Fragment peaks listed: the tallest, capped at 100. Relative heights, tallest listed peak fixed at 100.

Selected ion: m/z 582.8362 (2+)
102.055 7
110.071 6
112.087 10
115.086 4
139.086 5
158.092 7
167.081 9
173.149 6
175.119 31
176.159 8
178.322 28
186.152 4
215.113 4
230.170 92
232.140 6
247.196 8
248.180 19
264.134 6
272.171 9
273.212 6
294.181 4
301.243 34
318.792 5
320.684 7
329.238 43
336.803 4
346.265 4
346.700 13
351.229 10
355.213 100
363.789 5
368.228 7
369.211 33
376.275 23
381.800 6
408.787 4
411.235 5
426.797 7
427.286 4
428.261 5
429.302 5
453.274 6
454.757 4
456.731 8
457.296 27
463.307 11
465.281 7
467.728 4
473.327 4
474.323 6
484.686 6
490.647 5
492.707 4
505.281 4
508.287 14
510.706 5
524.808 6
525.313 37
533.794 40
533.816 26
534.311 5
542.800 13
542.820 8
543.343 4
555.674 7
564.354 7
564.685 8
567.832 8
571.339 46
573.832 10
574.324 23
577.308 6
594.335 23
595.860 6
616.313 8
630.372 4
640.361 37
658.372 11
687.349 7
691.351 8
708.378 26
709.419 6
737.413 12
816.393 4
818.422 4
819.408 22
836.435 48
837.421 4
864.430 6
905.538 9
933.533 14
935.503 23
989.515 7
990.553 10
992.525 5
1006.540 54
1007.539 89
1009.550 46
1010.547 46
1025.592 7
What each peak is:
m/z 175.119: y1 +R
m/z 232.140: y2 +G
m/z 428.261: y4 +PV
m/z 525.313: y5 +P
m/z 594.335: y6 +S(-18.01)
m/z 708.378: y7 +N
m/z 836.435: y8 +Q
m/z 329.238: b1 +(+229.16)-V
m/z 457.296: b2 +Q
m/z 571.339: b3 +N
m/z 640.361: b4 +S(-18.01)
m/z 737.413: b5 +P
m/z 933.533: b7 +PV
m/z 990.553: b8 +G
m/z 158.092: y1-17
m/z 215.113: y2-17
m/z 411.235: y4-17
m/z 508.287: y5-17
m/z 577.308: y6-17
m/z 691.351: y7-17
m/z 818.422: y8-18
m/z 819.408: y8-17
m/z 301.243: a1
m/z 429.302: a2
m/z 543.343: a3
m/z 709.419: a5
m/z 905.538: a7
m/z 573.832: precursor-18(2+)
m/z 574.324: precursor-17(2+)
m/z 264.134: int. S(-18.01)PP
m/z 294.181: int. PPV
m/z 112.087: Imm-R-17
m/z 230.170: whole tag
Best candidate: (+229.16)-VQNS(-18.01)PPVGR
Assignment confidence: probable, 90%
Competing matches: none
Modifications: a TMT 6/10/11-plex tag on the N-terminus and dehydration on S4
Chemical formula: C48[13C]4H86N15[15N]O14
Calculated monoisotopic mass: 1163.6614 Da
Precursor error: -3.0 ppm
Bond coverage: 7 of 8
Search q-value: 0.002
Protein: Transforming acidic coiled-coil-containing protein 2 (Tacc2, Q9JJG0)
Location: 416-424
Organism: Mus musculus
Neutral mass: 1163.658 Da

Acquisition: Sample origin: Mus musculus. Recorded for this sample: strain: C57BL/6J; material: quadriceps muscle; extract: TiO2 phosphopeptide enrichment (acetyl-lysine flow-through); sex: female; mixed groups: young, aged, aged + Corylin, pooled reference. Proteins were digested with trypsin. Instrument of acquisition: Orbitrap Fusion Lumos.